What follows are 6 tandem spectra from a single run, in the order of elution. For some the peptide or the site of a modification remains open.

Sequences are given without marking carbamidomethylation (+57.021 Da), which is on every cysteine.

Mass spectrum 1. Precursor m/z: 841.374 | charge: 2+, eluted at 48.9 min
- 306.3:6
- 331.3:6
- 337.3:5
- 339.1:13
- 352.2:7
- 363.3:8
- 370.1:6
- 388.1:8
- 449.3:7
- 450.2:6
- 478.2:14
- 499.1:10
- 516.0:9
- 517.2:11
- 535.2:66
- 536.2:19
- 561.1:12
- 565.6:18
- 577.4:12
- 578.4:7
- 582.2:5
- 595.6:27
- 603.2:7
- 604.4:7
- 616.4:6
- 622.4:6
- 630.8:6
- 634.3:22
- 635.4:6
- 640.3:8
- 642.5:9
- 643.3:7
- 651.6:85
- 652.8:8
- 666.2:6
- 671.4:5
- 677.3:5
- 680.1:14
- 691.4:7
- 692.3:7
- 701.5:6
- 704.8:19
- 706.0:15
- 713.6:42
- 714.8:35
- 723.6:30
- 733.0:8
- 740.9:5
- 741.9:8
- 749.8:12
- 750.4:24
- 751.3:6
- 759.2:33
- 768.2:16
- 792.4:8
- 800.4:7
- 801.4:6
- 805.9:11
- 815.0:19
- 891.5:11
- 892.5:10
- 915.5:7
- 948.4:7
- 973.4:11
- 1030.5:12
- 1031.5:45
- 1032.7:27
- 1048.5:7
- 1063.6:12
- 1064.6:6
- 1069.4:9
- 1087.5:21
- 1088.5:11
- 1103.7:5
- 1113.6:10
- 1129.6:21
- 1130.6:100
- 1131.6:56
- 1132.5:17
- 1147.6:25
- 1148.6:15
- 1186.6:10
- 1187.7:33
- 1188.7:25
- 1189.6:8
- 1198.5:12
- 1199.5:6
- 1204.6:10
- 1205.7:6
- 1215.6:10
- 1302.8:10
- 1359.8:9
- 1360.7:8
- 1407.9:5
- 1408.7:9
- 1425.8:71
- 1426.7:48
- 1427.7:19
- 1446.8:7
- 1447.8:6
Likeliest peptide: QQPLQNHSDVGN(deam)GSAE
Conf.: 98%
Theoretical neutral mass: 1680.7340 Da
Marked peaks: 306.3 = y3, 363.3 = y4, 478.2 = y5, 535.2 = y6, 634.3 = y7, 973.4 = y10, 1087.5 = y11, 1215.6 = y12, 1425.8 = y14, 713.6 = y14^2, 1048.5 = b9, 1147.6 = b10, 1204.6 = b11, 616.4 = y7-H2O, 1198.5 = y12-NH3, 1408.7 = y14-NH3, 337.3 = b3-NH3, 449.3 = b4-H2O, 577.4 = b5-H2O, 691.4 = b6-H2O, 915.5 = b8-H2O, 1030.5 = b9-H2O, 1031.5 = b9-NH3, 1129.6 = b10-H2O, 1130.6 = b10-NH3, 1186.6 = b11-H2O, 1446.8 = b14-NH3, 536.2 = y6 M+1, 635.4 = y7 M+1, 1088.5 = y11 M+1, 1131.6 = b10-NH3 M+1, 1148.6 = b10 M+1, 1199.5 = y12-NH3 M+1, 1205.7 = b11 M+1, 1426.7 = y14 M+1, 1447.8 = b14-NH3 M+1

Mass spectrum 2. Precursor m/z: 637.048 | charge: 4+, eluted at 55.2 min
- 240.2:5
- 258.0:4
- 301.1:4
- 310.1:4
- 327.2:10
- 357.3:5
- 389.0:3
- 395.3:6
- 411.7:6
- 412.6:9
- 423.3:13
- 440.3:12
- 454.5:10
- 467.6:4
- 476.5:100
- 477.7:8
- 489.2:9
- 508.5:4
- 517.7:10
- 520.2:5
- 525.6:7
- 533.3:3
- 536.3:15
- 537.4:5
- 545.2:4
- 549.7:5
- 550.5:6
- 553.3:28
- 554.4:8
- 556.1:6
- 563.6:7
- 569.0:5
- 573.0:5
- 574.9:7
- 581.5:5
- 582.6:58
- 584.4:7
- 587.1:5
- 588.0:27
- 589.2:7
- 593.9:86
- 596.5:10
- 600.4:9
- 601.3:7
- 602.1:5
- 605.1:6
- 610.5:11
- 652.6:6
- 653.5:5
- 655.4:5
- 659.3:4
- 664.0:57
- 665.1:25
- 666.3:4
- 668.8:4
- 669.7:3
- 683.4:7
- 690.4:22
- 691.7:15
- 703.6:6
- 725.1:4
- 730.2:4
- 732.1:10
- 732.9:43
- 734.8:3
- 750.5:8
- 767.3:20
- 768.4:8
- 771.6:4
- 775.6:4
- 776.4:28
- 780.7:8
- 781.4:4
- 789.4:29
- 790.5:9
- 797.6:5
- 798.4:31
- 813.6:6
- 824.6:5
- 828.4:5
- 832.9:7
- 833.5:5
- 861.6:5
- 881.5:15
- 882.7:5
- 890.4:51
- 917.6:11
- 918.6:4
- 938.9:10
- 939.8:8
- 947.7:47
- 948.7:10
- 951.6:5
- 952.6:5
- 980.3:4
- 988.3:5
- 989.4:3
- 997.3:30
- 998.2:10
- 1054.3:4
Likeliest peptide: (+26)-KGDIIVDGGNSHYPDTTRRCEE
Conf.: 80%
Marked peaks: 951.6 = y7, 476.5 = y7^2, 582.6 = y9^2, 664.0 = y10^2, 517.7 = y12^3, 832.9 = y13^2, 890.4 = y15^2, 593.9 = y15^3, 947.7 = y16^2, 997.3 = y17^2, 327.2 = b3, 440.3 = b4, 553.3 = b5, 652.6 = b6, 881.5 = b9, 610.5 = b12^2, 691.7 = b13^2, 798.4 = b15^2, 423.3 = b4-NH3, 536.3 = b5-NH3, 537.4 = b5-NH3 M+1, 554.4 = b5 M+1, 882.7 = b9 M+1

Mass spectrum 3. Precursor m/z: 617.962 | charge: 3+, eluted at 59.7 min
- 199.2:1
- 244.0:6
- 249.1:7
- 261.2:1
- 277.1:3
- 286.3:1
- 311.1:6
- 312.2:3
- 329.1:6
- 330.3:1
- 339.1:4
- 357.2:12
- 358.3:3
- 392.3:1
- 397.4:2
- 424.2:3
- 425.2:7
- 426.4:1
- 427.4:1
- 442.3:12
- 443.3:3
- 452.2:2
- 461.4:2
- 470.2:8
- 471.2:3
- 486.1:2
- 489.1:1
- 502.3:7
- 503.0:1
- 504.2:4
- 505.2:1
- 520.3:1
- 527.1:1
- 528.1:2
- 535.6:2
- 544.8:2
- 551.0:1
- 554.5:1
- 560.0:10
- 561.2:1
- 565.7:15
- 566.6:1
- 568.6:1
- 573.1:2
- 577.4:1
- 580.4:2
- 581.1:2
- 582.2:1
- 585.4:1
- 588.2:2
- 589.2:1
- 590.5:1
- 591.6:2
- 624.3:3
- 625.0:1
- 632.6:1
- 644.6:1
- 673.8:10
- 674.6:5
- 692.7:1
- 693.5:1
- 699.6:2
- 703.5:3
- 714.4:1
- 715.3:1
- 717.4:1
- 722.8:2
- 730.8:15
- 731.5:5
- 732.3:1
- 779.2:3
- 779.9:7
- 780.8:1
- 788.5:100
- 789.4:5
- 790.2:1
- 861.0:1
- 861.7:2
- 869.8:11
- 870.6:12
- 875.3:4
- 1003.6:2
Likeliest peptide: LYDNVEN(deam)GNEAKRSLE
Conf.: 98%
Theoretical neutral mass: 1850.8646 Da
Marked peaks: 504.2 = y4, 703.5 = y6, 560.0 = y10^2, 624.3 = y11^2, 673.8 = y12^2, 730.8 = y13^2, 788.5 = y14^2, 869.8 = y15^2, 277.1 = b2, 588.2 = b5-NH3, 249.1 = a2, 505.2 = y4 M+1, 589.2 = b5-NH3 M+1

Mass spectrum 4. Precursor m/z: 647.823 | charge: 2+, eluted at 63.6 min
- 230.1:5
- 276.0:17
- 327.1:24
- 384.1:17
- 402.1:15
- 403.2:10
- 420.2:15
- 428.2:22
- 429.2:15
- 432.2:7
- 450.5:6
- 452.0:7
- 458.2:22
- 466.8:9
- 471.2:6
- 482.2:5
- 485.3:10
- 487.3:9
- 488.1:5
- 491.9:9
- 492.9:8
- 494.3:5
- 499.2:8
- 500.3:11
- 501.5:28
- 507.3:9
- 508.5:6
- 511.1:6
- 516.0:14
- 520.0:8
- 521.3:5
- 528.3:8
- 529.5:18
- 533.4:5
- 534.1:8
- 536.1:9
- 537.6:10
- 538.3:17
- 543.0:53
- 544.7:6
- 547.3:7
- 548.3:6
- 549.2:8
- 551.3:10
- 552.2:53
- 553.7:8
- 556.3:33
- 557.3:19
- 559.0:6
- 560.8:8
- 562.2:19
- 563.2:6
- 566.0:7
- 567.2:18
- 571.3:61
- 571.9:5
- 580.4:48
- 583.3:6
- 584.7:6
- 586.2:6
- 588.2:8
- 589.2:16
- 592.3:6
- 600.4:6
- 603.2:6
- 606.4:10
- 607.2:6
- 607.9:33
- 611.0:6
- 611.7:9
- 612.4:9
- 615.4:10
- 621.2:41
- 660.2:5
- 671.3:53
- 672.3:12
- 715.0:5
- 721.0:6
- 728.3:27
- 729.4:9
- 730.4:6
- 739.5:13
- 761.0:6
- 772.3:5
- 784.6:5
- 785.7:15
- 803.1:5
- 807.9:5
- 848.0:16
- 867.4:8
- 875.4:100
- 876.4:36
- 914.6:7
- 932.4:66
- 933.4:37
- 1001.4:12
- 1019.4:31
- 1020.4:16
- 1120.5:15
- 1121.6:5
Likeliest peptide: ATVRGAN(deam)GFGSTGV
Conf.: 98%
Theoretical neutral mass: 1293.6313 Da
Marked peaks: 276.0 = y3, 420.2 = y5, 567.2 = y6, 867.4 = y10, 612.4 = y13^2, 428.2 = b4, 485.3 = b5, 556.3 = b6, 671.3 = b7, 728.3 = b8, 875.4 = b9, 932.4 = b10, 1019.4 = b11, 1120.5 = b12, 402.1 = y5-H2O, 549.2 = y6-H2O, 538.3 = b6-H2O, 1001.4 = b11-H2O, 528.3 = a6, 672.3 = b7 M+1, 729.4 = b8 M+1, 876.4 = b9 M+1, 933.4 = b10 M+1, 1020.4 = b11 M+1, 1121.6 = b12 M+1

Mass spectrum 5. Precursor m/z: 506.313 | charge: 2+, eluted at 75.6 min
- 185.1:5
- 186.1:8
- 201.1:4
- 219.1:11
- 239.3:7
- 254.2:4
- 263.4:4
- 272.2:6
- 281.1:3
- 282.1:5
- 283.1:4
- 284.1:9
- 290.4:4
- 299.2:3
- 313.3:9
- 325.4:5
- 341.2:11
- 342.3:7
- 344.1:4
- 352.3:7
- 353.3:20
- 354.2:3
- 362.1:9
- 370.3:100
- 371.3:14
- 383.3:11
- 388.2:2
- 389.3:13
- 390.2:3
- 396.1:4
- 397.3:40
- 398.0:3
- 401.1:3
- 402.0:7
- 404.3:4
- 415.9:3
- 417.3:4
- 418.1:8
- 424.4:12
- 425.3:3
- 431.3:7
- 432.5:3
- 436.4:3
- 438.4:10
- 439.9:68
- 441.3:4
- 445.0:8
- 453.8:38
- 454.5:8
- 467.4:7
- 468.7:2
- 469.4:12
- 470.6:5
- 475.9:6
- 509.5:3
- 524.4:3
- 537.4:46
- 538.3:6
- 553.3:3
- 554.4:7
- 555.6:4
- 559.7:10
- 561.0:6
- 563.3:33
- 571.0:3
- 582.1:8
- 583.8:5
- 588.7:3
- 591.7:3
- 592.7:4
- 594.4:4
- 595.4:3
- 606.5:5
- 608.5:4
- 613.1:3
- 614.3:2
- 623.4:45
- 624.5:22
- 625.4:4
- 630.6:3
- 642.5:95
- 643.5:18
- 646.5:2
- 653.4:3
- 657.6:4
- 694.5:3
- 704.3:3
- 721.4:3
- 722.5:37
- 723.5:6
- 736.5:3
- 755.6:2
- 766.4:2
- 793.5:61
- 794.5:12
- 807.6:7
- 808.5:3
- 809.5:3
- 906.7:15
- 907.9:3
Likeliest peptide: GKALPGVVALS
Conf.: 99%
Theoretical neutral mass: 1010.6124 Da
Marked peaks: 219.1 = y2, 389.3 = y4, 642.5 = y7, 755.6 = y8, 186.1 = b2, 370.3 = b4, 467.4 = b5, 524.4 = b6, 623.4 = b7, 722.5 = b8, 793.5 = b9, 397.3 = b9^2, 906.7 = b10, 453.8 = b10^2, 272.2 = y3-H2O, 239.3 = b3-H2O, 352.3 = b4-H2O, 353.3 = b4-NH3, 606.5 = b7-NH3, 354.2 = b4-NH3 M+1, 390.2 = y4 M+1, 624.5 = b7 M+1, 643.5 = y7 M+1, 723.5 = b8 M+1, 794.5 = b9 M+1

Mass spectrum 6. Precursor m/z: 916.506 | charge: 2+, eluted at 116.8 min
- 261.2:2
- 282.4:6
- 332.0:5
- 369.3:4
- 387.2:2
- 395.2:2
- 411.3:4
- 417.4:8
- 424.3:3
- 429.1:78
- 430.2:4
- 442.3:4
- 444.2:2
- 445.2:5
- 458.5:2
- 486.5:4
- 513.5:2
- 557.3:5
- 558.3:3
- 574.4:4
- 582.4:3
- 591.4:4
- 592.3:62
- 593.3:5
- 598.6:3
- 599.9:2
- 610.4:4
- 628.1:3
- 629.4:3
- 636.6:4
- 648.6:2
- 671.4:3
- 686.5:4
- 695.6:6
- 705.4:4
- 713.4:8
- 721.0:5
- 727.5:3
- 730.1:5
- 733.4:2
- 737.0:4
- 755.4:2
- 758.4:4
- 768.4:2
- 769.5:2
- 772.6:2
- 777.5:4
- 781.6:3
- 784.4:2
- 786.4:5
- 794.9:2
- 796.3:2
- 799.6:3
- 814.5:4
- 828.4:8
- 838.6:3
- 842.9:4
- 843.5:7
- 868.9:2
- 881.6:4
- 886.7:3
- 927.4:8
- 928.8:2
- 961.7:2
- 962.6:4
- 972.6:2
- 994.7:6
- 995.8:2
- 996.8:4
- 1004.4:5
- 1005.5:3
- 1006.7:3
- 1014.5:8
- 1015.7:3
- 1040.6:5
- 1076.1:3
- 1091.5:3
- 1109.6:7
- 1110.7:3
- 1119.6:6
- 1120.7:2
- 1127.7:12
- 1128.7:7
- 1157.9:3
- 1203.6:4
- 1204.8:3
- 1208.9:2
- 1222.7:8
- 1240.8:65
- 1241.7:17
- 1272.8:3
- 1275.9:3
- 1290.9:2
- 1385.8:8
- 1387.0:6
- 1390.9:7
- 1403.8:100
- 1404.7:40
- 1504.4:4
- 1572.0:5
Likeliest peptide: LSKIN(deam)GVDVSLIYPALE
Conf.: 98%
Theoretical neutral mass: 1830.9979 Da
Marked peaks: 261.2 = y2, 429.1 = y4, 592.3 = y5, 705.4 = y6, 1119.6 = y10, 1390.9 = y13, 442.3 = b4, 557.3 = b5, 713.4 = b7, 828.4 = b8, 927.4 = b9, 1014.5 = b10, 1127.7 = b11, 1240.8 = b12, 1403.8 = b13, 1572.0 = b15, 411.3 = y4-H2O, 424.3 = b4-H2O, 1109.6 = b11-H2O, 1222.7 = b12-H2O, 1385.8 = b13-H2O, 430.2 = y4 M+1, 593.3 = y5 M+1, 1015.7 = b10 M+1, 1120.7 = y10 M+1, 1128.7 = b11 M+1, 1241.7 = b12 M+1, 1387.0 = b13-H2O M+1, 1404.7 = b13 M+1

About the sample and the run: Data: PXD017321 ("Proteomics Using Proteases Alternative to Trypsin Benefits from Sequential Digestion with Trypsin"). Sample source (organism): Schizosaccharomyces pombe OY26. The study compares proteases alternative to trypsin (elastase, AspN, GluC, chymotrypsin, proteinase K), alone or in sequential digestion with trypsin, for protein identification and sequence coverage in fission yeast whole cell lysates. The runs deposited here are replicate digests of one lysate with AspN or GluC. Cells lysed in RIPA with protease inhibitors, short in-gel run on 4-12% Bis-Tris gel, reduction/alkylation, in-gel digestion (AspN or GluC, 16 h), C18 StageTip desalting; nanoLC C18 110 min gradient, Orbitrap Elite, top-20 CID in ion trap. Sample conditions: strain: oy26; material: whole cell lysate; extract: in-gel digest with GluC. The peptides result from digestion with Glu-C. Setup: LTQ Orbitrap Elite, CID. Fragment m/z values are accurate only to about 0.5.